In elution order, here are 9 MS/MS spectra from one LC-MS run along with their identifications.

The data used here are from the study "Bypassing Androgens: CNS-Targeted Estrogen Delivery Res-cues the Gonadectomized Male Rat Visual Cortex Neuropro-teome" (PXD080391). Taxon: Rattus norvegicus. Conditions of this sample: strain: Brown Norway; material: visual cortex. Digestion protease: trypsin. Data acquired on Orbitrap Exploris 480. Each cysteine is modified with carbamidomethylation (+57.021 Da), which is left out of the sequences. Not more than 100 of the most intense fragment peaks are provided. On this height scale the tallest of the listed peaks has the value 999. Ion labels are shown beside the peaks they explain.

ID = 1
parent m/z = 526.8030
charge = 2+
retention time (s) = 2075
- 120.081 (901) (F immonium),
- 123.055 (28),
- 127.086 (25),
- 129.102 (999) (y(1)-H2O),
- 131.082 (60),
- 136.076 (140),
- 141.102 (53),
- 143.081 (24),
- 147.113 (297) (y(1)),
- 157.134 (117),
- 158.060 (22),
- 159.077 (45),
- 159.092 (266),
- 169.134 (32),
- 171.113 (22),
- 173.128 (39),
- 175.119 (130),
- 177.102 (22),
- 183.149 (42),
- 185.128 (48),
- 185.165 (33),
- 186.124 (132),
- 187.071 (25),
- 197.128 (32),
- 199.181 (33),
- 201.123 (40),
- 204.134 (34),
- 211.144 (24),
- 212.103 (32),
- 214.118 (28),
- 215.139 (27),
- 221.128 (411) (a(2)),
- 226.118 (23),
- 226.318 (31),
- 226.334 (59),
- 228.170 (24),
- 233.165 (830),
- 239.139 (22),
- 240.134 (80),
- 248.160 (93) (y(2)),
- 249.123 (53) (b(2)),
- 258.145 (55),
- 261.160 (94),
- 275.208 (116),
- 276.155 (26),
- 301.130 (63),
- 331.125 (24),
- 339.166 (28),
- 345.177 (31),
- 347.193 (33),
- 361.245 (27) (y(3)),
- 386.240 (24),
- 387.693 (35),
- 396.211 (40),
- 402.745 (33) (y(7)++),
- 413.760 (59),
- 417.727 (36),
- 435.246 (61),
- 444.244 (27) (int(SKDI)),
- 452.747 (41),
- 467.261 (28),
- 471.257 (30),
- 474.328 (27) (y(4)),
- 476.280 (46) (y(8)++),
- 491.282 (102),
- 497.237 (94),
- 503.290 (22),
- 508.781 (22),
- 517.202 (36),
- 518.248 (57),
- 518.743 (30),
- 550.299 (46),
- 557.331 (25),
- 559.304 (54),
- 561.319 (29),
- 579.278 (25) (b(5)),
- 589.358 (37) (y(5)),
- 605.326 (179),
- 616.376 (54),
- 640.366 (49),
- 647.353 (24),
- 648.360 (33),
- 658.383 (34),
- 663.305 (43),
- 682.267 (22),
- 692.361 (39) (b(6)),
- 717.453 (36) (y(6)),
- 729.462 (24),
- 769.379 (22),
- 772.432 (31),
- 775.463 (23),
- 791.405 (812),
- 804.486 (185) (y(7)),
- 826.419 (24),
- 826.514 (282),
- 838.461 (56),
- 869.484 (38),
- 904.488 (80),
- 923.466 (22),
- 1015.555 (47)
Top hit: TFSKDILTK 99%
Monoisotopic mass: 1051.5914 Da
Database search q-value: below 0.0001
From protein: Prenylcysteine oxidase 1 (Pcyox1, Q99ML5)
Protein's organism: Rattus norvegicus
Precursor neutral mass: 1051.591 Da

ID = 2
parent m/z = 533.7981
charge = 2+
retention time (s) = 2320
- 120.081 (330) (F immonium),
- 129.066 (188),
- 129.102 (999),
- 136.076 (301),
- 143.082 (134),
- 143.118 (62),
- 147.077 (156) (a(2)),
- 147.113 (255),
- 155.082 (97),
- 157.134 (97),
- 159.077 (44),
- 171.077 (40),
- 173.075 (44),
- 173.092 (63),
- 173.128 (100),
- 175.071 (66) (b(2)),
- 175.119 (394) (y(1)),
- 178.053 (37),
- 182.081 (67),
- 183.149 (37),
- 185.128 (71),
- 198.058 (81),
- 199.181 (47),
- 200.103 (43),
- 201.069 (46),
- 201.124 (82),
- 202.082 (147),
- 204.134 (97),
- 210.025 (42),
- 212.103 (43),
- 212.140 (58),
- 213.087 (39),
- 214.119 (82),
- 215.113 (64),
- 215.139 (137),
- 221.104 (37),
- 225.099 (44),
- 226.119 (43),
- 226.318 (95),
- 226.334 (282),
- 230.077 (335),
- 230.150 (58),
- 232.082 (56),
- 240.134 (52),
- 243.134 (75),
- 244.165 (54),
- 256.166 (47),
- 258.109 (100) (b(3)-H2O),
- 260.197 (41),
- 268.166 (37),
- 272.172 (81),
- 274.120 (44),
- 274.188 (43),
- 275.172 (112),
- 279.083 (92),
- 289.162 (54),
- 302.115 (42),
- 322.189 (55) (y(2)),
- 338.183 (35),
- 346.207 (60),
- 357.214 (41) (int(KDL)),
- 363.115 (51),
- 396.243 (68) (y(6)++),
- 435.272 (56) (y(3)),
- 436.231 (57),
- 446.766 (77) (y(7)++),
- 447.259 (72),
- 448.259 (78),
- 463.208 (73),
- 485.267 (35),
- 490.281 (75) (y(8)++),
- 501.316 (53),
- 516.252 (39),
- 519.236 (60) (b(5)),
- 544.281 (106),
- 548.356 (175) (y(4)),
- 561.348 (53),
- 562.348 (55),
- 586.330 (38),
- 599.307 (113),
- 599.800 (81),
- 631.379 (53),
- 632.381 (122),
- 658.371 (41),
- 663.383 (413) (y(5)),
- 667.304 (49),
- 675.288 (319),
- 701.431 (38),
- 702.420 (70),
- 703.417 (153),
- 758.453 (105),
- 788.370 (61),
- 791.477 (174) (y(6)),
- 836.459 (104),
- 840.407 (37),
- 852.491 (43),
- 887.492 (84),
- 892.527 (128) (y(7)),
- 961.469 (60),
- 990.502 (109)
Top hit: SSTKDLLFR 99%
Monoisotopic mass: 1065.5819 Da
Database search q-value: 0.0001
Precursor neutral mass: 1065.582 Da

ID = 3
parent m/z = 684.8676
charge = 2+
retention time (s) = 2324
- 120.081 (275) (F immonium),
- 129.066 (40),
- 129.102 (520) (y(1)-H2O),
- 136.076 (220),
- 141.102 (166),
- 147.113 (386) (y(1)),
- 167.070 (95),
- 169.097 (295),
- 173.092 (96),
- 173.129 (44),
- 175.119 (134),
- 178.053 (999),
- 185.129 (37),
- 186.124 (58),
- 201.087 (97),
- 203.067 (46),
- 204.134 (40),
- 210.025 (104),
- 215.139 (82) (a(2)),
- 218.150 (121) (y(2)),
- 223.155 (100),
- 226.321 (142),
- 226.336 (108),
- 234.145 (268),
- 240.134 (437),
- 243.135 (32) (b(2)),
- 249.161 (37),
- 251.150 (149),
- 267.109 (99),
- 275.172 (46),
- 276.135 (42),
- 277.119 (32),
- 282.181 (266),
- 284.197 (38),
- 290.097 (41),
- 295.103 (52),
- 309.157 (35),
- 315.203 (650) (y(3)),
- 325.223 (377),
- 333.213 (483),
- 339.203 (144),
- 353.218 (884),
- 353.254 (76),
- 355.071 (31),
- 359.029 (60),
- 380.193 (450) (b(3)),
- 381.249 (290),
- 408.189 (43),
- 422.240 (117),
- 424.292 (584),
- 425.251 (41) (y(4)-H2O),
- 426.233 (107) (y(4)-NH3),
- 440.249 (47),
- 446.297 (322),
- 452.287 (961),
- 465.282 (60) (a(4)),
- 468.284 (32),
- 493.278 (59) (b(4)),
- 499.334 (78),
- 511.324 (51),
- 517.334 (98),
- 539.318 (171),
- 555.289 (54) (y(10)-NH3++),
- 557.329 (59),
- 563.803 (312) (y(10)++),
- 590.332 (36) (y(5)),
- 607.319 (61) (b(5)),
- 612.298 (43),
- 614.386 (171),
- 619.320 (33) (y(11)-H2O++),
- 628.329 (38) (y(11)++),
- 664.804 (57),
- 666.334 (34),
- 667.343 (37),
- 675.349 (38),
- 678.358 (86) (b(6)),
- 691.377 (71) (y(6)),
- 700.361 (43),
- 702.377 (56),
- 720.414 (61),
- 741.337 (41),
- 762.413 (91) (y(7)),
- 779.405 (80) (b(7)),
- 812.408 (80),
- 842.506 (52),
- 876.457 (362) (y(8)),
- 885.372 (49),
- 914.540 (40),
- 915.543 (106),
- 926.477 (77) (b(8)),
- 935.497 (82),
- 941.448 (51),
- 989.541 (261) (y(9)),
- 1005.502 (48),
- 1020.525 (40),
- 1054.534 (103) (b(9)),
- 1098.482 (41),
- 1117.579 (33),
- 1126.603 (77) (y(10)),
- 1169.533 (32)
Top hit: IEHLNATFQPAK 99%
Monoisotopic mass: 1367.7197 Da
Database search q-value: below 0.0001
Precursor neutral mass: 1367.721 Da

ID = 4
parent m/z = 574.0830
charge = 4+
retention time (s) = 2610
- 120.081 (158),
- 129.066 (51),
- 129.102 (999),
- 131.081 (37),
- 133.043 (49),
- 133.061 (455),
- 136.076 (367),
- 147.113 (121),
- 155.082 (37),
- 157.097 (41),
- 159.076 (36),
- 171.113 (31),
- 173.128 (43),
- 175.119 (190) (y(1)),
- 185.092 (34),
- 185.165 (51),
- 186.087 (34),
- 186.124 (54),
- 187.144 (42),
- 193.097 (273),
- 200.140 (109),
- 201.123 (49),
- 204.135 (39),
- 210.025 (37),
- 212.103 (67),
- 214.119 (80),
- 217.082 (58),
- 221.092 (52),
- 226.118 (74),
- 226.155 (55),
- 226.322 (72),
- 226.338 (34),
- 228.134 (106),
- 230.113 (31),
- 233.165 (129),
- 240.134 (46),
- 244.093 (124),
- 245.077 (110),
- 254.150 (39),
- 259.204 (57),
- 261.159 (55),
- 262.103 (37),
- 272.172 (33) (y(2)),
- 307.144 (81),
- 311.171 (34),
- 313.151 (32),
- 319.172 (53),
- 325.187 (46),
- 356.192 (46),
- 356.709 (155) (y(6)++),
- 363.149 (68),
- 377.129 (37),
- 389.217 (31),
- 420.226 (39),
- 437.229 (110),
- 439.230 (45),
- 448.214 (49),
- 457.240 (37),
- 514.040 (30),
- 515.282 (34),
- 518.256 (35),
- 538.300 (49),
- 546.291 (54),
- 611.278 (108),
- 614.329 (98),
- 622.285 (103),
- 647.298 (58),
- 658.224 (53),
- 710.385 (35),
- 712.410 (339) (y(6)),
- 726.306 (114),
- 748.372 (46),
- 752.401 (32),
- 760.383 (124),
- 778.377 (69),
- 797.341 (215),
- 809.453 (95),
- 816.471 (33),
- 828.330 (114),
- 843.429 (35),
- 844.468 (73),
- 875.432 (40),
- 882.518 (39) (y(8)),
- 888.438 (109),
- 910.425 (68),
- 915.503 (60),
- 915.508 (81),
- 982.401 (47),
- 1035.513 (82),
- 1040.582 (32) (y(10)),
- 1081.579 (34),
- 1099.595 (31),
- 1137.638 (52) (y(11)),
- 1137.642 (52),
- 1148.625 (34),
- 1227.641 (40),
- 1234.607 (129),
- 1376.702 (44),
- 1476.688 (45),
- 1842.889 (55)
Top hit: LKPPTLIHGQAPSAGLPSQKPR 90%
Monoisotopic mass: 2292.3066 Da
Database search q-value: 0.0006
Precursor neutral mass: 2292.303 Da

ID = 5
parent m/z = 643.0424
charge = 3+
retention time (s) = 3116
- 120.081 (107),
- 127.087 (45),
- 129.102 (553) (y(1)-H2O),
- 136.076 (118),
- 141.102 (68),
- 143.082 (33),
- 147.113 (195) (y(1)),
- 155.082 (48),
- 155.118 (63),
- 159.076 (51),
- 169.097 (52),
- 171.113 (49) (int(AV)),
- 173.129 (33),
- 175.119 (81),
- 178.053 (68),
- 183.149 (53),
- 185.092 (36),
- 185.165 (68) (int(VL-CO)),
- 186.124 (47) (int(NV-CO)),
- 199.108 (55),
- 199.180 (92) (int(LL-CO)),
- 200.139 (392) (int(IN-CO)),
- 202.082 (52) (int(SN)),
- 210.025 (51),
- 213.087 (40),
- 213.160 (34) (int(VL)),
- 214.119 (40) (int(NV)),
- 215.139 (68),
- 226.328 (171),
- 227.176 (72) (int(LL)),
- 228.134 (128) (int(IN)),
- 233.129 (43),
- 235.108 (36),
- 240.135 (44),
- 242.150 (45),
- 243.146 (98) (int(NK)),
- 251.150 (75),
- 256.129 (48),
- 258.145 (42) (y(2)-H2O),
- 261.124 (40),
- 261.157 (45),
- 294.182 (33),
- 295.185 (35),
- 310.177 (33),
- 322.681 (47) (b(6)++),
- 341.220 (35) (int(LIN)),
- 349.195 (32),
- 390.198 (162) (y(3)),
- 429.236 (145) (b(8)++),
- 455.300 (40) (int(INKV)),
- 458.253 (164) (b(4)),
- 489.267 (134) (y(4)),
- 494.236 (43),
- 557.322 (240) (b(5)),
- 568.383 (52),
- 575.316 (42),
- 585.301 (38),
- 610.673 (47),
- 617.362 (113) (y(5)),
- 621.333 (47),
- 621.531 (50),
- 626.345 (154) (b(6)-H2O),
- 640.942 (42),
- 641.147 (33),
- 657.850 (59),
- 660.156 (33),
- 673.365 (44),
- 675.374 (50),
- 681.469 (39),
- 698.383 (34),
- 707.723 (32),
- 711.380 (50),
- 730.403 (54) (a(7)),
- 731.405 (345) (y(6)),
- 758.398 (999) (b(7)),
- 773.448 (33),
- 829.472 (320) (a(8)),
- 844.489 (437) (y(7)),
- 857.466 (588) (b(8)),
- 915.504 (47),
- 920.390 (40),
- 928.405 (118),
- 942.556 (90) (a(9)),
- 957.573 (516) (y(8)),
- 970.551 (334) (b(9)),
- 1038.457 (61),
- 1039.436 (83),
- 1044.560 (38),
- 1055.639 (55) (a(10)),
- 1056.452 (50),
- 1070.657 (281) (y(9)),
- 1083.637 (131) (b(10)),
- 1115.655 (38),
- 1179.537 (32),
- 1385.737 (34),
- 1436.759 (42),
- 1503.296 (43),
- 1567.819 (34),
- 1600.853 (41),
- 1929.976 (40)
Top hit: RAVMVSNVLLINKVNEK 99%
Monoisotopic mass: 1926.1085 Da
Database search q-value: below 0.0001
From protein: Guanine deaminase (Gda, Q9WTT6)
Protein's organism: Rattus norvegicus
Precursor neutral mass: 1926.105 Da

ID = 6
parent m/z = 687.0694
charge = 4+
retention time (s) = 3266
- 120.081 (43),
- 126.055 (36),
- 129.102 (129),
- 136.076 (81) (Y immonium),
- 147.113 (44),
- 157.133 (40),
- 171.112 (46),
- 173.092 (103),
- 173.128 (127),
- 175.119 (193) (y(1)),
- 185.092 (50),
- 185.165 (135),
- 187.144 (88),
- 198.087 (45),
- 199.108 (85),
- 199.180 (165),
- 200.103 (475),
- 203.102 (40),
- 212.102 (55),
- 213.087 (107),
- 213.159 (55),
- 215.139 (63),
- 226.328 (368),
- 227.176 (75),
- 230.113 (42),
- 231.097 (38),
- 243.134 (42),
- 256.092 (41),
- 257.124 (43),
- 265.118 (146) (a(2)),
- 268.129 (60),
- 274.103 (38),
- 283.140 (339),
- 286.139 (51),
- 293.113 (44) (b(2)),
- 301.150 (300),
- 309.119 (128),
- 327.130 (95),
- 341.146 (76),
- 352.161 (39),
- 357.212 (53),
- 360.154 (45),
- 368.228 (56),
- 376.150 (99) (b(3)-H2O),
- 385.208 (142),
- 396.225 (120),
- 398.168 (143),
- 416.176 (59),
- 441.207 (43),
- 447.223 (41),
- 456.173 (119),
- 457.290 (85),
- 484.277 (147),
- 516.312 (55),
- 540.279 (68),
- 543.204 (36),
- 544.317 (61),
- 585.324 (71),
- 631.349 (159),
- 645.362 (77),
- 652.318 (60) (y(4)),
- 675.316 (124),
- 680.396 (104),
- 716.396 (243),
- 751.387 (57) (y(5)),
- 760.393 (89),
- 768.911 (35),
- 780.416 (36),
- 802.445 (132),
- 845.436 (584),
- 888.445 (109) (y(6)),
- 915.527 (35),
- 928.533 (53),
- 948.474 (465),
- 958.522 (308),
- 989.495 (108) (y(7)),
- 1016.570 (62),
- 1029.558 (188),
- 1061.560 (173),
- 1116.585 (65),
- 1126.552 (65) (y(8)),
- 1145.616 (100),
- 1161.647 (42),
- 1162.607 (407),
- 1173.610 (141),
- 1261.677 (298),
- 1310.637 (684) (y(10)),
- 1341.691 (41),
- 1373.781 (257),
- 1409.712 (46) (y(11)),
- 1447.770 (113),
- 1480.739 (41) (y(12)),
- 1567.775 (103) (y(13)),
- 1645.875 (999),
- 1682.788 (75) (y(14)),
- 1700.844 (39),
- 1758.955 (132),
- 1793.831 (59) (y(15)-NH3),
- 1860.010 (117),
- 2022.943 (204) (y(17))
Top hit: EYTVTEPDQDSAVPSHTHVYQWR 99%
Monoisotopic mass: 2744.2467 Da
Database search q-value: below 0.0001
From protein: Nidogen 1 (Nid1, F1LM84)
Protein's organism: Rattus norvegicus
Precursor neutral mass: 2744.248 Da
Probable co-eluting peptide: EAGSAIEAEELVR, charge 2, m/z 687.35; its peaks: b(5) 416.176, y(4) 516.312, y(6) 716.396, y(7) 845.436, y(8) 958.522, y(9) 1029.558, y(10) 1116.585, y(11) 1173.610

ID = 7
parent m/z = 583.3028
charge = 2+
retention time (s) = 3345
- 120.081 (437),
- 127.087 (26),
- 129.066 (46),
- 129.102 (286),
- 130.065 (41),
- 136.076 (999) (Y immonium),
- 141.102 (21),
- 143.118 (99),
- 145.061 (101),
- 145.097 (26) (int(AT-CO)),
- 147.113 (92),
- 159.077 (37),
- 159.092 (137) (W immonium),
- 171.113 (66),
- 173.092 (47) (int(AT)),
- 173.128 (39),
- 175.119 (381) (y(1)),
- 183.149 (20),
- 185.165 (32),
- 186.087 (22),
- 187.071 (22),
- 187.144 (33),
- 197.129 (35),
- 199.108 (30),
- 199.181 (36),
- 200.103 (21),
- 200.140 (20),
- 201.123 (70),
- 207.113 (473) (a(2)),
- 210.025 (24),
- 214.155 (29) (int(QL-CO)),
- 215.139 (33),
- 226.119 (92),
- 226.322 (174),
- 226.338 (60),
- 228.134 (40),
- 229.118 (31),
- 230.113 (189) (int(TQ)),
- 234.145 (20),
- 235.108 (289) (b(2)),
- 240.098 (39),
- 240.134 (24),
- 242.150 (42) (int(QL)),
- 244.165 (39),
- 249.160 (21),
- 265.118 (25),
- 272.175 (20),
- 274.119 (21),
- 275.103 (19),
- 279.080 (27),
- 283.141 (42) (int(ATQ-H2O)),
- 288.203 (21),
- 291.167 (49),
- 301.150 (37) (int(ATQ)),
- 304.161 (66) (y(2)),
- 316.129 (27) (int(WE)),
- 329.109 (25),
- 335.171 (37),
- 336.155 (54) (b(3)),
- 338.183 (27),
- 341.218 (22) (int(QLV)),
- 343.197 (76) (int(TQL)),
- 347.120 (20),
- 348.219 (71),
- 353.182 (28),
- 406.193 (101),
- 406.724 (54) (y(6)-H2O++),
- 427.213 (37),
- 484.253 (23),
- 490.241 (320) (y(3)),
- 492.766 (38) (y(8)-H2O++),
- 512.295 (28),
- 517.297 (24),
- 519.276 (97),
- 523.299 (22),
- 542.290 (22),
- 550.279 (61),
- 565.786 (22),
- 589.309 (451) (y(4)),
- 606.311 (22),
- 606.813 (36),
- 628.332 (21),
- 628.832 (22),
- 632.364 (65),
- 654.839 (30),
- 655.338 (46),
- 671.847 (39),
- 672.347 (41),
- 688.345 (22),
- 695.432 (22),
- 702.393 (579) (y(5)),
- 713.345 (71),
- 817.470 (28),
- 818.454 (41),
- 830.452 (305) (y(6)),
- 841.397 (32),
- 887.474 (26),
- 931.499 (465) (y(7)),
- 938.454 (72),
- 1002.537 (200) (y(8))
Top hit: YATQLVWER 99%
Monoisotopic mass: 1164.5928 Da
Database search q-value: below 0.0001
From protein: Serine racemase (Srr, Q76EQ0)
Protein's organism: Rattus norvegicus
Precursor neutral mass: 1164.591 Da

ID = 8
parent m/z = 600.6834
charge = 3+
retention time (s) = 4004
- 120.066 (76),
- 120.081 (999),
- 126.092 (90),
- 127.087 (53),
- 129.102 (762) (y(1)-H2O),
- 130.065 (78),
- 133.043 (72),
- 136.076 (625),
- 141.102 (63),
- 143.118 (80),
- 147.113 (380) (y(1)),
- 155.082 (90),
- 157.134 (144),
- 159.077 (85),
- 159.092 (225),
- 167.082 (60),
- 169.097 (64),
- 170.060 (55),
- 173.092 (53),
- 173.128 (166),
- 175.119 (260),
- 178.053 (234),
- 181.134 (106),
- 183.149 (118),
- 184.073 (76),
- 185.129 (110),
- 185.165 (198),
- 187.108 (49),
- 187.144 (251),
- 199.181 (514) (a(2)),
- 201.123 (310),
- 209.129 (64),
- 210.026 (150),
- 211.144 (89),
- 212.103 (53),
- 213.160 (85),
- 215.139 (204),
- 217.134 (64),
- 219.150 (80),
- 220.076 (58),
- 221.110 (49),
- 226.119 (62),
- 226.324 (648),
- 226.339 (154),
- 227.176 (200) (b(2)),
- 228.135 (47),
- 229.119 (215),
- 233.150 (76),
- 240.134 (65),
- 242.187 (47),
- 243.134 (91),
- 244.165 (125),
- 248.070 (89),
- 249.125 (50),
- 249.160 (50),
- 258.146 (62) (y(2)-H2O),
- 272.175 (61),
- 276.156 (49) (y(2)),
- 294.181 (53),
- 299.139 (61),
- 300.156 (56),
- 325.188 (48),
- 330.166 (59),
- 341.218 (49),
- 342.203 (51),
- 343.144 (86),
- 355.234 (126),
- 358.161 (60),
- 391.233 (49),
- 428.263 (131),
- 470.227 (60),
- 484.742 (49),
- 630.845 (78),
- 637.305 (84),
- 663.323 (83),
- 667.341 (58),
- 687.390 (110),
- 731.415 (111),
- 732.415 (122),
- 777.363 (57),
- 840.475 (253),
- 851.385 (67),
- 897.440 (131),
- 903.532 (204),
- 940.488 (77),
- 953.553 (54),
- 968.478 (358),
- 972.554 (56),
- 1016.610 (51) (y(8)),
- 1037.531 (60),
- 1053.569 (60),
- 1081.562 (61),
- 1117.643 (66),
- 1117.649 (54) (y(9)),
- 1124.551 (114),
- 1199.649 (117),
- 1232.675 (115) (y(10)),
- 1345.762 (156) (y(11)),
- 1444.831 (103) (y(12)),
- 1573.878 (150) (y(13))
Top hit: LLEVLDTEKELLKEK 90%
Monoisotopic mass: 1799.0292 Da
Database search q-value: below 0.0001
Precursor neutral mass: 1799.028 Da

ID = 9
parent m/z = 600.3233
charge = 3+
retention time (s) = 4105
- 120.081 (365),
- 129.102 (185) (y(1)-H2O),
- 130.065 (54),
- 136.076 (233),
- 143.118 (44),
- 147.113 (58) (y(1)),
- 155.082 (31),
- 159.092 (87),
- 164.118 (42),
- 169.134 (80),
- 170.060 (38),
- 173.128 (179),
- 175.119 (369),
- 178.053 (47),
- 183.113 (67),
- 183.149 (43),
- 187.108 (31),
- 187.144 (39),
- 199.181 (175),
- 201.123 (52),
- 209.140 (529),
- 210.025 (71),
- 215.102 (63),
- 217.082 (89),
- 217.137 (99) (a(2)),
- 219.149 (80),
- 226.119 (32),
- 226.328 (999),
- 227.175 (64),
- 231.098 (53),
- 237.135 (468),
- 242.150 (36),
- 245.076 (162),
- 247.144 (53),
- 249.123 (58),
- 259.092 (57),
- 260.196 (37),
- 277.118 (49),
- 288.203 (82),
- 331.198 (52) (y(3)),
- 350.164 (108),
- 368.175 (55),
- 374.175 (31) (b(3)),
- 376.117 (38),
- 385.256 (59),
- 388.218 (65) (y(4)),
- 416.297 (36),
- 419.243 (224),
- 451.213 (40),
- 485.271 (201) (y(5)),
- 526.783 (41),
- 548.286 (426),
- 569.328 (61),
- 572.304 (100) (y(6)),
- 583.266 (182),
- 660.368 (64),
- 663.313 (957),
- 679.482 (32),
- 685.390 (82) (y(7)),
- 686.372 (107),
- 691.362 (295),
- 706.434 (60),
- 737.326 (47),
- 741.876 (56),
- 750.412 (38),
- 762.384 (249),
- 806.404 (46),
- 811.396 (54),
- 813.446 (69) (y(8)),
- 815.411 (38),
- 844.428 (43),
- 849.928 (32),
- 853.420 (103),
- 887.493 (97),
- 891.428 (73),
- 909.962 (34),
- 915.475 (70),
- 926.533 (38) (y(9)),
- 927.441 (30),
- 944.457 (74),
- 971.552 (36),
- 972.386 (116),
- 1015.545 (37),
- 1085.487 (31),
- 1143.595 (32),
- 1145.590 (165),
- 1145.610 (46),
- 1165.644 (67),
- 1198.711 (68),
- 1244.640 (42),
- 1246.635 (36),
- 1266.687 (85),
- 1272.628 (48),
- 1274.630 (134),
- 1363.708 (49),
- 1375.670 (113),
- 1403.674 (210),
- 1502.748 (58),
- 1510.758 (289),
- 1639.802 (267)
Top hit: IMETSPTLLQISPGPSK 90%
Monoisotopic mass: 1797.9546 Da
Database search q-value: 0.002
From protein: Rab11 family-interacting protein 5 (Rab11fip5, A0A0G2K1W1)
Protein's organism: Rattus norvegicus
Precursor neutral mass: 1797.948 Da